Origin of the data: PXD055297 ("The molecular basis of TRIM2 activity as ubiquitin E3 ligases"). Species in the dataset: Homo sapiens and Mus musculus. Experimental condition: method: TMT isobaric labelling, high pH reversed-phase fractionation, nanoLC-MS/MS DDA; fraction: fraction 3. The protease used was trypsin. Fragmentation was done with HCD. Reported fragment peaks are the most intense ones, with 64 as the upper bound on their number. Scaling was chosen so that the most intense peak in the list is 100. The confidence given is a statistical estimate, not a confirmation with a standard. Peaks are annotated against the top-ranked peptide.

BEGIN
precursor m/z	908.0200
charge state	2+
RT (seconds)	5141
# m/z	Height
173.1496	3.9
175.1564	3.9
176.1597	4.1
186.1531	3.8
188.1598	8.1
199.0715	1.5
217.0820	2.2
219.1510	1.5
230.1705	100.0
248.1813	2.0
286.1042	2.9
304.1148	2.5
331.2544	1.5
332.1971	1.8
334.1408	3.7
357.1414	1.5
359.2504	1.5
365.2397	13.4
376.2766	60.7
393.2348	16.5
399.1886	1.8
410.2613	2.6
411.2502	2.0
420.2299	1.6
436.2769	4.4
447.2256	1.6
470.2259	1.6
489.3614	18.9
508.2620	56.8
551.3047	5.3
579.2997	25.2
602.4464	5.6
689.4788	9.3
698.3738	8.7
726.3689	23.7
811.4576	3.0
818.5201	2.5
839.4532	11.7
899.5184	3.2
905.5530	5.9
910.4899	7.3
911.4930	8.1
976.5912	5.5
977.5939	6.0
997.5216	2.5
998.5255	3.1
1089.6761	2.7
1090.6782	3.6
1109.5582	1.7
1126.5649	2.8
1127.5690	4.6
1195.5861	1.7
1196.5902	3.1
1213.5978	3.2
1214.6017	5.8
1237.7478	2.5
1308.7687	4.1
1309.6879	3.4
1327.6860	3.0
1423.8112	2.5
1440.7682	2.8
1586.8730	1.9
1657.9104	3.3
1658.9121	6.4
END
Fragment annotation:
376.2766,y1 +K[TMT6plex]
489.3614,y2 +I
602.4464,y3 +L
689.4788,y4 +S
818.5201,y5 +E
905.5530,y6 +S
976.5912,y7 +A
1089.6761,y8 +L
393.2348,b1 +[TMT6plex]-Y
508.2620,b2 +D
579.2997,b3 +A
726.3689,b4 +F
839.4532,b5 +L
910.4899,b6 +A
997.5216,b7 +S
1126.5649,b8 +E
1213.5978,b9 +S
359.2504,y1-NH3
1195.5861,b9-H2O
365.2397,a1
551.3047,a3
698.3738,a4
811.4576,a5
199.0715,internal SE-H2O
217.0820,internal SE
286.1042,internal SES-H2O
304.1148,internal SES
332.1971,internal AFL
334.1408,internal DAF
447.2256,internal DAFL
230.1705,intact tag
911.4930,b6 13C
977.5939,y7 13C
998.5255,b7 13C
1090.6782,y8 13C
Best match: [TMT6plex]-YDAFLASESLIK[TMT6plex]
Confidence: very high
Other candidates: nothing close
Modified residues: a TMT 6/10/11-plex tag on the N-terminus and a TMT 6/10/11-plex tag on K12 | Molecular formula: C79[13C]8H137N15[15N]2O24 | Precursor error: +1.3 ppm | Backbone bonds with an ion: 11 of 11 | Observed mass: 1814.025 Da | Order taken from the database: none